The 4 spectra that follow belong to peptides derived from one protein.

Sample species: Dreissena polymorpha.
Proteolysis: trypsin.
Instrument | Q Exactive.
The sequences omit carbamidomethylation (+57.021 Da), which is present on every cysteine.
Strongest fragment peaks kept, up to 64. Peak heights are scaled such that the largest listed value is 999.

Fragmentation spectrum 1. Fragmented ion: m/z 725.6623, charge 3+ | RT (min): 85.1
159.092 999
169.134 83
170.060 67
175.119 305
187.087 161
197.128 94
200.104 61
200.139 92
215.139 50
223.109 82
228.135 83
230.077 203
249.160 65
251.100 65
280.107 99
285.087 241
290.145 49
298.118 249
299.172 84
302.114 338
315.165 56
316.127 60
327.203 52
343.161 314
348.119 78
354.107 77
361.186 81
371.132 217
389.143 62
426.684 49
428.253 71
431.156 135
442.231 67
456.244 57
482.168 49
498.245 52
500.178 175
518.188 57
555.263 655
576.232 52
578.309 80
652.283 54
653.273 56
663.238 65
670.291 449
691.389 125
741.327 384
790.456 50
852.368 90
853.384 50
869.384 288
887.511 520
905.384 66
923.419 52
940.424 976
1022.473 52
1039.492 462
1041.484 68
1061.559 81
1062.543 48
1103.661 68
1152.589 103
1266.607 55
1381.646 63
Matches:
1. [Acetyl]-SWDSYLDNLVAQADGHADR 0.99
Assigned peaks: 159.092 [imm. W]; 175.119 [y1]; 200.104 [int(AQ)]; 200.139 [int(NL-CO)]; 228.135 [int(NL)]; 230.077 [int(DN)]; 290.145 [y2]; 298.118 [b2-H2O]; 299.172 [int(VAQ)]; 302.114 [int(WD)]; 316.127 [b2]; 327.203 [int(NLV)]; 343.161 [int(LDN)]; 361.186 [y3]; 371.132 [int(WDS-H2O)]; 389.143 [int(WDS)]; 426.684 [y8-NH3^2]; 431.156 [b3]; 442.231 [int(DNLV)]; 456.244 [int(LDNL)]; 498.245 [y4]; 500.178 [b4-H2O]; 518.188 [b4]; 555.263 [y5]; 652.283 [y6-H2O]; 663.238 [b5-H2O]; 670.291 [y6]; 741.327 [y7]; 852.368 [y8-NH3]; 869.384 [y8]; 940.424 [y9]; 1022.473 [y10-NH3]; 1039.492 [y10]; 1266.607 [y12]; 1381.646 [y13]

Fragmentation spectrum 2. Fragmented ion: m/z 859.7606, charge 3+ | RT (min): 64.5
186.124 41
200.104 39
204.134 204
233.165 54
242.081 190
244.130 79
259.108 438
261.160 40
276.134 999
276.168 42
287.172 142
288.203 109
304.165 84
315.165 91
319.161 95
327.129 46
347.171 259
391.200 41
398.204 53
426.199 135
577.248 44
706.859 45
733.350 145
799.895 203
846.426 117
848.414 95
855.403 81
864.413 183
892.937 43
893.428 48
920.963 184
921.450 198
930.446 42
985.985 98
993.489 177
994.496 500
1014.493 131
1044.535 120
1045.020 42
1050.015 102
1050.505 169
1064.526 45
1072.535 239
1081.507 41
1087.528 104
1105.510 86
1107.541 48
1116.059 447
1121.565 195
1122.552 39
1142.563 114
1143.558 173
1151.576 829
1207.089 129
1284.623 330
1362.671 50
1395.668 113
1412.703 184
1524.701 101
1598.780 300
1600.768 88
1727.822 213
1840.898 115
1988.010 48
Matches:
1. FQASGVFLEGEKYQFLREEDGK 0.99
Assigned peaks: 186.124 [y2-H2O]; 200.104 [int(QA)]; 204.134 [y2]; 233.165 [int(FL-CO)]; 244.130 [int(SGV)]; 259.108 [b2-NH3]; 261.160 [int(FL)]; 276.134 [b2]; 304.165 [int(GVF)]; 315.165 [int(GEK)]; 319.161 [y3]; 347.171 [b3]; 391.200 [int(SGVF)]; 577.248 [y5]; 706.859 [y11^2]; 733.350 [y6]; 799.895 [y13^2]; 846.426 [y7]; 855.403 [y14-H2O^2]; 864.413 [y14^2]; 920.963 [y15^2]; 985.985 [y16-NH3^2]; 993.489 [y8]; 994.496 [y16^2]; 1072.535 [y18^2]; 1107.541 [y19-NH3^2]; 1116.059 [y19^2]; 1121.565 [y9]; 1142.563 [y20-H2O^2]; 1151.576 [y20^2]; 1207.089 [b21-H2O^2]; 1284.623 [y10]; 1395.668 [y11-NH3]; 1412.703 [y11]; 1598.780 [y13]; 1727.822 [y14]; 1840.898 [y15]; 1988.010 [y16]

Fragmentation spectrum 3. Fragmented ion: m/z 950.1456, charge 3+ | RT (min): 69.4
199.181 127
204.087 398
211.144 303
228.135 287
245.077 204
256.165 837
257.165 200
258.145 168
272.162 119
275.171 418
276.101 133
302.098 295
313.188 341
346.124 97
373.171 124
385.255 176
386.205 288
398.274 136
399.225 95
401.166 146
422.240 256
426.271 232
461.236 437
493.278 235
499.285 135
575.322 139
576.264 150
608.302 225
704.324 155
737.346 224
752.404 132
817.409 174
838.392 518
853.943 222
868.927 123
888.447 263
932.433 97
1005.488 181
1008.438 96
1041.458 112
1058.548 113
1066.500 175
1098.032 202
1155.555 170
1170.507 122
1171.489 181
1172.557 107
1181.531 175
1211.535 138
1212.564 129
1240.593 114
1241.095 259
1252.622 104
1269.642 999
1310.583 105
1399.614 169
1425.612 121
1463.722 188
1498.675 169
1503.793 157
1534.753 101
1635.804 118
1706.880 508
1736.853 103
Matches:
1. AAIIGLDGGASWTTAGHPNGIALQDGEGAK 0.99
Assigned peaks: 256.165 [b3]; 258.145 [y3-NH3]; 275.171 [y3]; 302.098 [int(DGE)]; 313.188 [int(ALQ)]; 386.205 [y4-H2O]; 398.274 [a5]; 399.225 [int(IGLD)]; 426.271 [b5]; 461.236 [y5]; 576.264 [y6]; 704.324 [y7]; 817.409 [y8]; 868.927 [y18^2]; 888.447 [y9]; 1005.488 [y20^2]; 1058.548 [y11]; 1098.032 [y23^2]; 1155.555 [y24^2]; 1240.593 [y26^2]; 1241.095 [y26^2 isotope]; 1252.622 [y13-NH3]; 1269.642 [y13]; 1463.722 [y15]; 1534.753 [y16]; 1635.804 [y17]; 1736.853 [y18]
Probable co-eluting peptide: SALNIDCVM[Oxidation]QCNDEDDLTEDAFQK, 3+, precursor 949.73. Ions: 272.162 [b3]; 422.240 [y3]; 493.278 [y4]; 499.285 [b5]; 608.302 [y5]; 737.346 [y6]; 838.392 [y7]; 1066.500 [y9]; 1181.531 [y10]; 1310.583 [y11]

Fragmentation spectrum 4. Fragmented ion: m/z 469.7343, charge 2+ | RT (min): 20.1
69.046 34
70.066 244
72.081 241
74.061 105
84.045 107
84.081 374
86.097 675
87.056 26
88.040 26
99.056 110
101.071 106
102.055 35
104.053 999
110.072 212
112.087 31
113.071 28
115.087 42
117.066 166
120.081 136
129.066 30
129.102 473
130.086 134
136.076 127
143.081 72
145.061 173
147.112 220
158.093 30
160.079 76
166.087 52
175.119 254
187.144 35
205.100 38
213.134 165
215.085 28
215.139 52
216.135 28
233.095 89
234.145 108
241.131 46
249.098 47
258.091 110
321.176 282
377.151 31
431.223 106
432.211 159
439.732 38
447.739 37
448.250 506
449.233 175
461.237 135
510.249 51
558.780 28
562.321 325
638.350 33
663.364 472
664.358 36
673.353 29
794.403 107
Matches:
1. GSMTLQSSK 0.99
Assigned peaks: 74.061 [imm. T]; 84.045 [imm. Q-NH3]; 84.081 [imm. K-NH3]; 86.097 [imm. L/I]; 101.071 [imm. Q]; 104.053 [imm. M]; 117.066 [a2]; 129.102 [y1-H2O]; 130.086 [y1-NH3]; 145.061 [b2]; 147.112 [y1]; 187.144 [int(TL-CO)]; 205.100 [int(MT-CO)]; 215.085 [int(MT-H2O)]; 215.139 [int(TL)]; 216.135 [y2-H2O]; 233.095 [int(MT)]; 234.145 [y2]; 258.091 [b3-H2O]; 321.176 [y3]; 377.151 [b4]; 431.223 [y4-H2O]; 432.211 [y4-NH3]; 449.233 [y4]; 562.321 [y5]; 663.364 [y6]; 794.403 [y7]

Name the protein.
Profilin (DPMN_048050, A0A9D4I3M4).

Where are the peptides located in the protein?
SWDSYLDNLVAQADGHADR (2-20), AAIIGLDGGASWTTAGHPNGIALQDGEGAK (21-50), FQASGVFLEGEKYQFLREEDGK (63-84), GSMTLQSSK (94-102).

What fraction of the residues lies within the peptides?
80 of 135 amino acid residues (59%).